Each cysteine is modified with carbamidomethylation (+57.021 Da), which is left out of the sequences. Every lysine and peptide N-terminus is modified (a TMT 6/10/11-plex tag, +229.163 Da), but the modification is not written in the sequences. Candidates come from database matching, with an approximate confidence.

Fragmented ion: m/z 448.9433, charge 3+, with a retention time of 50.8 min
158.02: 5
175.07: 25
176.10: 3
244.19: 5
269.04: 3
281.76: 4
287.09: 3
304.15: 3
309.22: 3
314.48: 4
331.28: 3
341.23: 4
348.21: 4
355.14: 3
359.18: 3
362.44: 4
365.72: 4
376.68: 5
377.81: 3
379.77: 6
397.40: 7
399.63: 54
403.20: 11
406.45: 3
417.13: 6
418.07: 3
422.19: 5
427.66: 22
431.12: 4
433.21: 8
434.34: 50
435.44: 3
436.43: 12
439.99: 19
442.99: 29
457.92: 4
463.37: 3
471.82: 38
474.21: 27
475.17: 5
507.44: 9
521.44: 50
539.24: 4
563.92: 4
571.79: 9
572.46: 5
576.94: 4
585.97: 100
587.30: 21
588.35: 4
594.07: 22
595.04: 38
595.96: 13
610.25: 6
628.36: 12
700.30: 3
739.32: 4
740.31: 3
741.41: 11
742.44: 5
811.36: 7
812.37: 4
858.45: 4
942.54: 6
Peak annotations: y1+ +R 175.07; y2+ +E 304.15; y3+ +V 403.20; y4+ +A 474.21; y5+ +L 587.30; y6+ +L 700.30; y8+ +GT 858.45; b1+ +T 331.28; b5++ 379.77; b6++ +L 436.43; b7+ +A 942.54; b7++ 471.82; b8++ +V 521.44; b9++ +E 585.97; b4-NH3+ 628.36; b5-NH3+ 741.41; b6-H2O++ or b6-NH3++ 427.66; prec-H2O+++ 442.99; y4+ 13C 475.17; y5+ 13C 588.35; b5-NH3+ 13C 742.44
Matches: {"TRGTLLAVER": "99%"}
Mods: only the fixed ones | Elemental formula: C55[13C]4H106N17[15N]O17 | Calculated mass: 1343.8088 Da | Explained intensity: 52% | Backbone bonds with an ion: 8 of 9 | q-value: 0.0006 | Protein match: Thrombospondin-1 (Thbs1, P35441) | Organism: Mus musculus | Precursor neutral mass: 1343.808 Da

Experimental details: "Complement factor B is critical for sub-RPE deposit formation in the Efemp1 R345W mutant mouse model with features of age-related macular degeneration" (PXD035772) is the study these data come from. organism=Mus musculus. The sample was digested using trypsin. Instrument: Orbitrap Fusion Lumos (fragmentation by CID). Fragment m/z values are accurate only to about 0.5.